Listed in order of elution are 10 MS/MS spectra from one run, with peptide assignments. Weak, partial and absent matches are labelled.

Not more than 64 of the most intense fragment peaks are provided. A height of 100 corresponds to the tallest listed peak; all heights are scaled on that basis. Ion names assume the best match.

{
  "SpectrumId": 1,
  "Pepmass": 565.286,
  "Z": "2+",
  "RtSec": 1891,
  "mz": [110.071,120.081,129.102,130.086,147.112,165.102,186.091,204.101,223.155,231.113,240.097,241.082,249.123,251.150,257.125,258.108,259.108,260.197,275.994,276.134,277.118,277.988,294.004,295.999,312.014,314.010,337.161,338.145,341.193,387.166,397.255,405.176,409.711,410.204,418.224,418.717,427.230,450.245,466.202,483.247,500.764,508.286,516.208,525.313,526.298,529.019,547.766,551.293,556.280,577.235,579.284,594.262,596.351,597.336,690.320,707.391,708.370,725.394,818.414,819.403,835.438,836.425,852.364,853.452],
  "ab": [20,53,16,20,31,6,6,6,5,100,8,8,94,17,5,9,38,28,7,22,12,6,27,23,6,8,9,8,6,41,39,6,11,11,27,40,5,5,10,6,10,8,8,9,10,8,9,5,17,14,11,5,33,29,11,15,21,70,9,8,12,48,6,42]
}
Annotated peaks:
* 147.11 = y(1) +K
* 260.20 = y(2) +L
* 397.26 = y(3) +H
* 526.30 = y(4) +Q[Deamidated]
* 597.34 = y(5) +A
* 725.39 = y(6) +Q
* 853.45 = y(7) +Q
* 427.23 = y(7)^2
* 500.76 = y(8)^2 +F
* 277.12 = b(2) +EF
* 405.18 = b(3) +Q
* 129.10 = y(1)-18
* 130.09 = y(1)-17
* 508.29 = y(4)-18
* 708.37 = y(6)-17
* 836.43 = y(7)-17
* 418.72 = y(7)-17^2
* 259.11 = b(2)-18
* 387.17 = b(3)-18
* 516.21 = b(4)-17
* 852.36 = b(7)-18
* 249.12 = a(2)
* 556.28 = precursor-18^2
* 223.16 = int(HL-28)
* 251.15 = int(HL)
* 257.13 = int(QQ)
* 276.13 = int(FQ)
* 338.15 = int(AQ[Deamidated]H)
* 466.20 = int(QAQ[Deamidated]H)
* 110.07 = imm H
* 120.08 = imm F
Assignment: EFQQAQ[Deamidated]HLK
Estimated confidence: more likely than not
Other candidates: EFQQ[Deamidated]AQHLK (less likely)
Precursor neutral mass: 1128.557 Da

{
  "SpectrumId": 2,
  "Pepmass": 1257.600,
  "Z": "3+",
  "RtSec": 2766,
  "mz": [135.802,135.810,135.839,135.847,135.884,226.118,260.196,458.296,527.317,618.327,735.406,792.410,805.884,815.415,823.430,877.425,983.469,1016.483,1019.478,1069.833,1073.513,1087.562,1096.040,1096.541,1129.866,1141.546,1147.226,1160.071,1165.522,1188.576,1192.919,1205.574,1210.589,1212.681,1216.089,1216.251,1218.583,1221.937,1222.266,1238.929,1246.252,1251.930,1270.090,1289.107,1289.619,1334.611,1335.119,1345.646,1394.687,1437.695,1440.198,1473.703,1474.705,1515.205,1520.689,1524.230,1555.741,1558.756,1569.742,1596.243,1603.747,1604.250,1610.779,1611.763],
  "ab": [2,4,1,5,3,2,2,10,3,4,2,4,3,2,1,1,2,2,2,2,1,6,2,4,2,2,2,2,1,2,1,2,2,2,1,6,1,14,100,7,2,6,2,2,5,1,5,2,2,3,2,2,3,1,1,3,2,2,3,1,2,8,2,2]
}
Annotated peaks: no ion series assigned
Assignment: no confident match
Precursor neutral mass: 3769.778 Da

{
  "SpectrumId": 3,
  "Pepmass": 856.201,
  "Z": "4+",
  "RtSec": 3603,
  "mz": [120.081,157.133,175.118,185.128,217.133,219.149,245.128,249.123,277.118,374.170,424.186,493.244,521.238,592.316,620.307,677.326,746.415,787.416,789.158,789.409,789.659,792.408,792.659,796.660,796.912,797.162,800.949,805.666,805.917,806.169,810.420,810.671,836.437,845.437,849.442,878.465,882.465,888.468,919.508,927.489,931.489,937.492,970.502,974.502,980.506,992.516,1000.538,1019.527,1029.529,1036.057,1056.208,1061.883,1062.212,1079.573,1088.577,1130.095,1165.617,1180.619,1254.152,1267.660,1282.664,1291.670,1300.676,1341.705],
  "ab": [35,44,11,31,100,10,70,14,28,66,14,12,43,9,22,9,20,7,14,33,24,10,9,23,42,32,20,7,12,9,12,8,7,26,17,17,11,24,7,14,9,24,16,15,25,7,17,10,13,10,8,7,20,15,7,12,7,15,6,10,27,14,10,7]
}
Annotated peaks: no ion series assigned
Assignment: no peptide assigned
Precursor neutral mass: 3420.775 Da

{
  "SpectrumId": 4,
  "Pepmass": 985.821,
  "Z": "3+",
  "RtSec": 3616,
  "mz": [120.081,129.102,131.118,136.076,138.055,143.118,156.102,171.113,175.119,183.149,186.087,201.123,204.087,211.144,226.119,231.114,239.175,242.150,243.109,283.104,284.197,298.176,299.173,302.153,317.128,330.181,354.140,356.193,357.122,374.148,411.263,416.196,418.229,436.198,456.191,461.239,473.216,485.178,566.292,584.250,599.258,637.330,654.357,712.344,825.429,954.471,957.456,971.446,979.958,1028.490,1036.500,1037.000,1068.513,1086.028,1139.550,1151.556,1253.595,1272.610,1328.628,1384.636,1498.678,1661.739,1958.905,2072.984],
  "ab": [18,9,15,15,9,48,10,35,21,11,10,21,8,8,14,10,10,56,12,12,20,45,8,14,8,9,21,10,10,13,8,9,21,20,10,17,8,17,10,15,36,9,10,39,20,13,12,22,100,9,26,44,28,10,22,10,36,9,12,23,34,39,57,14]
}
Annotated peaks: no ion series assigned
Assignment: unknown
Precursor neutral mass: 2954.441 Da

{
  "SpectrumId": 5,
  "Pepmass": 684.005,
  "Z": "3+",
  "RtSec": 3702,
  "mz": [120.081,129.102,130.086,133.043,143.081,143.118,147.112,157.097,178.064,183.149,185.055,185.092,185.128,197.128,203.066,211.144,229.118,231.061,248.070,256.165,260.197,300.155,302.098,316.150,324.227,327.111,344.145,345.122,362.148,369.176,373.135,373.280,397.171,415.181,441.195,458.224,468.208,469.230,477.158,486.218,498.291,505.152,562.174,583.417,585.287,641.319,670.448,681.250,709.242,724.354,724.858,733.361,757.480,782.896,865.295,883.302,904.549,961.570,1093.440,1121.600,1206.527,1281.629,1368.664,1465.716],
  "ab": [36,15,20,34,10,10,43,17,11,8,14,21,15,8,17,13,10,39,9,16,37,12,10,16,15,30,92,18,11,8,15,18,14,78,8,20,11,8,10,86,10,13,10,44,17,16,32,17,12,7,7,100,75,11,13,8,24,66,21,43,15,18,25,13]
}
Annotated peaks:
* 147.11 = y(1) +K
* 260.20 = y(2) +I
* 373.28 = y(3) +L
* 583.42 = y(5) +PL
* 670.45 = y(6) +S
* 757.48 = y(7) +S
* 904.55 = y(8) +F
* 961.57 = y(9) +G
* 1121.60 = y(10) +C[Carbamidomethyl]
* 1281.63 = y(11) +C[Carbamidomethyl]
* 641.32 = y(11)^2
* 1368.66 = y(12) +S
* 1465.72 = y(13) +P
* 733.36 = y(13)^2
* 782.90 = y(14)^2 +V
* 231.06 = b(2) +DD
* 344.15 = b(3) +L
* 415.18 = b(4) +A
* 486.22 = b(5) +A
* 585.29 = b(6) +V
* 129.10 = y(1)-18
* 130.09 = y(1)-17
* 724.35 = y(13)-18^2
* 397.17 = b(4)-18
* 468.21 = b(5)-18
* 203.07 = a(2)
* 316.15 = a(3)
* 458.22 = a(5)
* 143.08 = int(AA)
* 157.10 = int(PS-28)
* 183.15 = int(PL-28)
* 185.09 = int(PS)
* 185.13 = int(LA)
* 197.13 = int(VP)
* 211.14 = int(PL)
* 229.12 = int(DL)
* 248.07 = int(SC[Carbamidomethyl])
* 256.17 = int(LAA)
* 300.16 = int(DLA)
* 324.23 = int(PLL)
* 327.11 = int(PSC[Carbamidomethyl]-18)
* 345.12 = int(PSC[Carbamidomethyl])
* 505.15 = int(PSC[Carbamidomethyl]C[Carbamidomethyl])
* 562.17 = int(PSC[Carbamidomethyl]C[Carbamidomethyl]G)
* 709.24 = int(PSC[Carbamidomethyl]C[Carbamidomethyl]GF)
* 120.08 = imm F
* 133.04 = imm C(cam)
* 724.86 = y(13)-18^2 M+1
Assignment: DDLAAVPSC[Carbamidomethyl]C[Carbamidomethyl]GFSSPLLIK
Estimated confidence: almost certain
Other candidates: none close
Precursor neutral mass: 2048.993 Da

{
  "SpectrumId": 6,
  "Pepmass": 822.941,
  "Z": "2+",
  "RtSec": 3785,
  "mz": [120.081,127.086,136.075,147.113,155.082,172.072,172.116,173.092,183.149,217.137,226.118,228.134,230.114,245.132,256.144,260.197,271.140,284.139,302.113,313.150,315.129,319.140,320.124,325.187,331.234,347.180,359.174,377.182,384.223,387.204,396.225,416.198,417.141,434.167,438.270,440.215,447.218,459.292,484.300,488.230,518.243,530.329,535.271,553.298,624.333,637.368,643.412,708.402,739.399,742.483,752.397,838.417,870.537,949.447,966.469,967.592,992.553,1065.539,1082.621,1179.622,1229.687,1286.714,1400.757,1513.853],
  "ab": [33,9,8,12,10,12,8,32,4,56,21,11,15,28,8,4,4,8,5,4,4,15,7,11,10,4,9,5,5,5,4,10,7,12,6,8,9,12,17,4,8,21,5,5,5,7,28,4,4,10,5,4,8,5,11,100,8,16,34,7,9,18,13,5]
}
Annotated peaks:
* 147.11 = y(1) +K
* 260.20 = y(2) +L
* 331.23 = y(3) +A
* 459.29 = y(4) +Q
* 530.33 = y(5) +A
* 643.41 = y(6) +L
* 742.48 = y(7) +V
* 870.54 = y(8) +Q
* 967.59 = y(9) +P
* 484.30 = y(9)^2
* 1082.62 = y(10) +D
* 1229.69 = y(11) +F
* 1286.71 = y(12) +G
* 1400.76 = y(13) +N
* 245.13 = b(2) +ML
* 359.17 = b(3) +N
* 416.20 = b(4) +G
* 217.14 = a(2)
* 172.07 = int(NG)
* 226.12 = int(PQ)
* 228.13 = int(LN)
* 271.14 = int(AQA)
* 319.14 = int(NGF)
* 320.12 = int(GFD)
* 325.19 = int(PQV)
* 384.22 = int(LAQA)
* 434.17 = int(NGFD)
* 438.27 = int(PQVL)
* 440.22 = int(DPQV)
* 637.37 = int(PQVLAQ)
* 120.08 = imm F
Assignment: MLNGFDPQVLAQALK
Estimated confidence: almost certain
Other candidates: none close
Precursor neutral mass: 1643.867 Da

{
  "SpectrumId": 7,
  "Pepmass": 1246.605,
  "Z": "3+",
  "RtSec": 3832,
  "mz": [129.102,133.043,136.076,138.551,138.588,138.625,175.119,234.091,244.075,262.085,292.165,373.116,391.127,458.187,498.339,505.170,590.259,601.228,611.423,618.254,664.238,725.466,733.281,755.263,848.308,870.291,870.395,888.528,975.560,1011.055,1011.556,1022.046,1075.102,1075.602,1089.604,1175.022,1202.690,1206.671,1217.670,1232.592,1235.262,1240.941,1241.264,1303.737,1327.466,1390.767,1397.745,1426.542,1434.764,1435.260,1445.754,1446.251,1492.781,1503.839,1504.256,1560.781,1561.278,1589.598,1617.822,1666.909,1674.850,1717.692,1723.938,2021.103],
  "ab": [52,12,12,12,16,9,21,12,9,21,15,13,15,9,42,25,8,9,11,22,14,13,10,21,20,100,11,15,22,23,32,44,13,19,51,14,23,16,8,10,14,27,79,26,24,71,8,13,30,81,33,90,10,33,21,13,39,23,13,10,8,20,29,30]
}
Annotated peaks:
* 175.12 = y(1) +R
* 498.34 = y(4) +PIL
* 611.42 = y(5) +L
* 725.47 = y(6) +N
* 888.53 = y(7) +Y
* 975.56 = y(8) +S
* 1089.60 = y(9) +N
* 1202.69 = y(10) +L
* 1303.74 = y(11) +T
* 1390.77 = y(12) +S
* 1503.84 = y(13) +I
* 1666.91 = y(14) +Y
* 1723.94 = y(15) +G
* 2021.10 = y(18) +PSL
* 1011.06 = y(18)^2
* 1075.10 = y(19)^2 +K
* 1445.75 = y(26)^2
* 1560.78 = y(28)^2 +DD
* 262.09 = b(2) +C[Carbamidomethyl]T
* 391.13 = b(3) +E
* 505.17 = b(4) +N
* 618.25 = b(5) +L
* 733.28 = b(6) +D
* 848.31 = b(7) +D
* 1327.47 = b(12)
* 1426.54 = b(13) +V
* 1589.60 = b(14) +Y
* 1717.69 = b(15) +K
* 244.08 = b(2)-18
* 373.12 = b(3)-18
* 601.23 = b(5)-17
* 133.04 = a(1)
* 234.09 = a(2)
* 590.26 = a(5)
* 292.17 = int(YK)
* 458.19 = int(NLDD)
* 136.08 = imm Y
* 1011.56 = y(18)^2 M+1
* 1075.60 = y(19)^2 M+1
* 1446.25 = y(26)^2 M+1
* 1561.28 = y(28)^2 M+1
Assignment: C[Carbamidomethyl]TENLDDPSSADVYKPSLGYISTLNSYNLPILR with a sodium ion in place of a proton (+21.982 Da); the site is not settled
Estimated confidence: highly likely
Other candidates: none close
Precursor neutral mass: 3736.793 Da

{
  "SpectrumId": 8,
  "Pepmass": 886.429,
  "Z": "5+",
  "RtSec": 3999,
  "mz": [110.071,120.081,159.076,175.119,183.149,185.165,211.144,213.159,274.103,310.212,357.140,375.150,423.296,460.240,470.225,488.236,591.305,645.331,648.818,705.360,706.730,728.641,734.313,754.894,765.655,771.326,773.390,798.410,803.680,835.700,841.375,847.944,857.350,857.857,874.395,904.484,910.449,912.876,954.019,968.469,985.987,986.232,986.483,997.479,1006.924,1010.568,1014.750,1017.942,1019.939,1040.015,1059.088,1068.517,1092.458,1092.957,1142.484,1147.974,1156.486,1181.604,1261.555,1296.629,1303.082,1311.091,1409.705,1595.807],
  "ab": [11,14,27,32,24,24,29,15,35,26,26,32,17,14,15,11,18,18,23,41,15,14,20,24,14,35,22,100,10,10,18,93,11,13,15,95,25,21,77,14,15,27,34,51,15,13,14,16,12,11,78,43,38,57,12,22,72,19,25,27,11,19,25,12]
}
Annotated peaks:
* 175.12 = y(1) +R
* 645.33 = y(5)
* 773.39 = y(6) +Q
* 910.45 = y(7) +H
* 997.48 = y(8) +S
* 1068.52 = y(9) +A
* 1181.60 = y(10) +L
* 591.31 = y(10)^2
* 1296.63 = y(11) +D
* 648.82 = y(11)^2
* 1409.71 = y(12) +L
* 705.36 = y(12)^2
* 754.89 = y(13)^2 +V
* 1595.81 = y(14) +S
* 798.41 = y(14)^2
* 847.94 = y(15)^2 +V
* 904.48 = y(16)^2 +I
* 954.02 = y(17)^2 +V
* 1010.57 = y(18)^2 +L
* 1059.09 = y(19)^2 +P
* 159.08 = b(2) +TG
* 274.10 = b(3) +D
* 375.15 = b(4) +T
* 488.24 = b(5) +I
* 1006.92 = b(18)^2
* 1092.46 = b(20)^2 +GN
* 1156.49 = b(21)^2 +Q
* 1261.56 = b(23)^2 +PL
* 1311.09 = b(24)^2 +V
* 357.14 = b(4)-18
* 470.23 = b(5)-18
* 1147.97 = b(21)-17^2
* 460.24 = a(5)
* 183.15 = int(PL-28)
* 185.17 = int(LV-28)
* 211.14 = int(PL)
* 213.16 = int(LV)
* 310.21 = int(PLV)
* 423.30 = int(PLVI)
* 110.07 = imm H
* 120.08 = imm F
* 1092.96 = b(20)^2 M+1
Assignment: TGDTIATHPGVAQWFYNDGNQPLVIVSVLDLASHQNQLDR + a calcium ion in place of two protons (+37.947 Da) (site open)
Estimated confidence: highly likely
Other candidates: none close
Precursor neutral mass: 4427.109 Da

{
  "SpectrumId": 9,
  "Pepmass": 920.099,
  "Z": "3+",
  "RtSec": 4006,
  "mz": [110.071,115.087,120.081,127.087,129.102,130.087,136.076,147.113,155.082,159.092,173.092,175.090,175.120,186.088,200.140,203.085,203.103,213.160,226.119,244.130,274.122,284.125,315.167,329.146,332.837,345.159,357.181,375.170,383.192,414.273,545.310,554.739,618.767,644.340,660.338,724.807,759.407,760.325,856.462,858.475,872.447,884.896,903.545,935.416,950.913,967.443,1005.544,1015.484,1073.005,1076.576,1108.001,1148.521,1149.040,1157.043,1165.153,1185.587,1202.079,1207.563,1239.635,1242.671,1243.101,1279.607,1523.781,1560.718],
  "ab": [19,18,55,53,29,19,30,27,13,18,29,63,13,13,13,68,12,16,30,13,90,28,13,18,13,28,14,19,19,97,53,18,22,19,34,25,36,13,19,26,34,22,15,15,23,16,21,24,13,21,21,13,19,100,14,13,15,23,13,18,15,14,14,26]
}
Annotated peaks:
* 147.11 = y(1) +K
* 414.27 = y(4) +PGI
* 545.31 = y(5) +M
* 660.34 = y(6) +D
* 759.41 = y(7) +V
* 858.48 = y(8) +V
* 1005.54 = y(9) +F
* 1076.58 = y(10) +A
* 1239.64 = y(11) +Y
* 1560.72 = y(14) +PD[Cation:K]A
* 1015.48 = y(18)^2
* 1073.01 = y(19)^2 +D
* 1157.04 = y(21)^2 +PA
* 1207.56 = y(22)^2 +T
* 1243.10 = y(23)^2 +A
* 203.09 = b(2) +AM
* 274.12 = b(3) +A
* 345.16 = b(4) +A
* 129.10 = y(1)-18
* 130.09 = y(1)-17
* 1148.52 = y(21)-17^2
* 175.09 = a(2)
* 127.09 = int(PG-28)
* 155.08 = int(PG)
* 173.09 = int(AT)
* 213.16 = int(VI)
* 226.12 = int(QP)
* 244.13 = int(AAT)
* 284.13 = int(PAD)
* 375.17 = int(MAAT)
* 383.19 = int(PADV)
* 120.08 = imm F
* 136.08 = imm Y
Assignment: AMAATPADVIEQPDAYAFVVDMPGIK plus a potassium ion in place of a proton (+37.956 Da), site not determined
Estimated confidence: highly likely
Other candidates: none close
Taxon: Brassica napus
Precursor neutral mass: 2757.275 Da

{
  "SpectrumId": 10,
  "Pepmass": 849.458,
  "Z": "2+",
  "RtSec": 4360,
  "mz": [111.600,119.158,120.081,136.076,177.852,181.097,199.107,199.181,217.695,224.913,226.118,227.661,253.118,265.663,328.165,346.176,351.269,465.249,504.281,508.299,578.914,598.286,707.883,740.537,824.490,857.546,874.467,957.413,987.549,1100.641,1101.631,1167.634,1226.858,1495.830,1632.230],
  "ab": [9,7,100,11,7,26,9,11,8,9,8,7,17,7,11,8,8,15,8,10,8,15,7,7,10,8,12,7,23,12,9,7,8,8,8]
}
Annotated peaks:
* 253.12 = y(2) +FS
* 598.29 = y(5) +PTF
* 824.49 = b(8)
* 987.55 = b(9) +Y
* 1100.64 = b(10) +L
* 199.18 = a(2)
* 181.10 = int(PT-18)
* 199.11 = int(PT)
* 328.17 = int(PTF-18)
* 346.18 = int(PTF)
* 120.08 = imm F
* 136.08 = imm Y
Assignment: LIIEQGGLYLPTFFS
Estimated confidence: more likely than not
Other candidates: none close
Precursor neutral mass: 1696.901 Da

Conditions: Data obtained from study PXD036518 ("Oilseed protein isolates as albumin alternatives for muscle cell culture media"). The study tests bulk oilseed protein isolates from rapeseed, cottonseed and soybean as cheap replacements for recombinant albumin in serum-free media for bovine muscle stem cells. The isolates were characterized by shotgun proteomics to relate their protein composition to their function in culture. Sample conditions: organism: Brassica napus; material: rapeseed protein isolate; extract: alkaline extraction, acid precipitation, soluble at pH 7.2, ultrafiltration 3 kDa. Proteolysis was carried out with trypsin. The instrument was Orbitrap Exploris 480, and the fragmentation method was HCD.